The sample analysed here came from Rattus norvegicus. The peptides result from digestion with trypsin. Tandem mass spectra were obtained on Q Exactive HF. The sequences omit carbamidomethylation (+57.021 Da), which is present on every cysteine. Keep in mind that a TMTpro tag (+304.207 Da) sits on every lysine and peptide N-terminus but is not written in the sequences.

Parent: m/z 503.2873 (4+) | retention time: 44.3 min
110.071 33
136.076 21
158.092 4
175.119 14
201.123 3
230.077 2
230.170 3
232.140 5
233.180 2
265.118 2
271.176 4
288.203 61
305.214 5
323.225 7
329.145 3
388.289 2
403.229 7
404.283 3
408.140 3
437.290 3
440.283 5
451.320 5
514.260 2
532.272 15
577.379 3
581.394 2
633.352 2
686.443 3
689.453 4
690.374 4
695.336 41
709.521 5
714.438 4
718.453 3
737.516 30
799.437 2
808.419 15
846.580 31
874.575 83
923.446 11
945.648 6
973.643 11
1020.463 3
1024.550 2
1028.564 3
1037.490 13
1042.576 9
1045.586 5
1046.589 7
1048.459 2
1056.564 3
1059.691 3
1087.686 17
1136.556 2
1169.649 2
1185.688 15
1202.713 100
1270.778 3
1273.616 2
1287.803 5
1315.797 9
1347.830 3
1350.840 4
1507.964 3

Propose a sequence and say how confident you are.
KHVNDLYEDLR (0.99)

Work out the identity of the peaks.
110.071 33 H immonium
136.076 21 Y immonium
158.092 4 y1-NH3
175.119 14 y1
201.123 3 ?
230.077 2 internal ND
230.170 3 ?
232.140 5 ?
233.180 2 ?
265.118 2 ?
271.176 4 y2-NH3
288.203 61 y2
305.214 5 tag ion
323.225 7 ?
329.145 3 internal VND
388.289 2 ?
403.229 7 y3
404.283 3 ?
408.140 3 internal YED
437.290 3 ?
440.283 5 ?
451.320 5 ?
514.260 2 y4-H2O
532.272 15 y4
577.379 3 ?
581.394 2 ?
633.352 2 ?
686.443 3 ?
689.453 4 ?
690.374 4 ?
695.336 41 y5
709.521 5 a1
714.438 4 ?
718.453 3 ?
737.516 30 b1
799.437 2 ?
808.419 15 y6
846.580 31 a2
874.575 83 b2
923.446 11 y7
945.648 6 a3
973.643 11 b3
1020.463 3 y8-NH3
1024.550 2 ?
1028.564 3 ?
1037.490 13 y8
1042.576 9 ?
1045.586 5 ?
1046.589 7 ?
1048.459 2 ?
1056.564 3 ?
1059.691 3 a4
1087.686 17 b4
1136.556 2 y9
1169.649 2 ?
1185.688 15 b5-NH3
1202.713 100 b5
1270.778 3 ?
1273.616 2 y10
1287.803 5 a6
1315.797 9 b6
1347.830 3 ?
1350.840 4 ?
1507.964 3 ?